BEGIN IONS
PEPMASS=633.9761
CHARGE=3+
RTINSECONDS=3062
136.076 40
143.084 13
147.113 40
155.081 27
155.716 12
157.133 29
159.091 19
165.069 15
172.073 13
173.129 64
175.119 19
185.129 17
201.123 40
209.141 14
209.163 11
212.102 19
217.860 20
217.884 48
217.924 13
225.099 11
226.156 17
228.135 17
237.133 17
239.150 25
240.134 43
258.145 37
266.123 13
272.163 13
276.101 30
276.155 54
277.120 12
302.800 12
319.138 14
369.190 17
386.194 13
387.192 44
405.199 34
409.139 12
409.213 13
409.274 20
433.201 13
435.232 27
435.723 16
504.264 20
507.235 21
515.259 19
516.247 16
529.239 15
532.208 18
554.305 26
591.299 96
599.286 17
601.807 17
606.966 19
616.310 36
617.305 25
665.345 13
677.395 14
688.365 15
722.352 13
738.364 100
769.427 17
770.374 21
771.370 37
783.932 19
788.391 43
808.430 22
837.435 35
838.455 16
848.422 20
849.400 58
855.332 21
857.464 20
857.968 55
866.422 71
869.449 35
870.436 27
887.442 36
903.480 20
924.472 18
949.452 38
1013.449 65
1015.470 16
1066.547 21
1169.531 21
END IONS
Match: QKFETPGVM(ox)QFSVEEK
How sure: 99%
PTMs: oxidation on M9
Molecular formula: C84H130N20O28S
Share of listed intensity explained: 51%
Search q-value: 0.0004
What each peak is:
m/z 147.113: y1
m/z 276.155: y2
m/z 405.199: y3
m/z 504.264: y4
m/z 591.299: y5
m/z 738.364: y6
m/z 866.422: y7
m/z 1013.449: y8
m/z 507.235: y8²⁺
m/z 1169.531: y10
m/z 788.391: b7
m/z 258.145: y2-H2O
m/z 387.192: y3-H2O
m/z 848.422: y7-H2O
m/z 849.400: y7-NH3
m/z 949.452: y8-CH4SO
m/z 239.150: b2-H2O
m/z 240.134: b2-NH3
m/z 515.259: b4-H2O
m/z 516.247: b4-NH3
m/z 616.310: b5-H2O
m/z 770.374: b7-H2O
m/z 771.370: b7-NH3
m/z 386.194: b7-NH3²⁺
m/z 869.449: b8-H2O
m/z 870.436: b8-NH3
m/z 435.232: b8-H2O²⁺
m/z 435.723: b8-NH3²⁺
m/z 155.081: int PG
m/z 276.101: int M(ox)Q
m/z 529.239: int PGVM(ox)Q

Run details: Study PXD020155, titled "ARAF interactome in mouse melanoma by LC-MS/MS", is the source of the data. The sample originates from Mus musculus. Proteins were digested with trypsin. Run on Q Exactive HF-X, fragmented with HCD.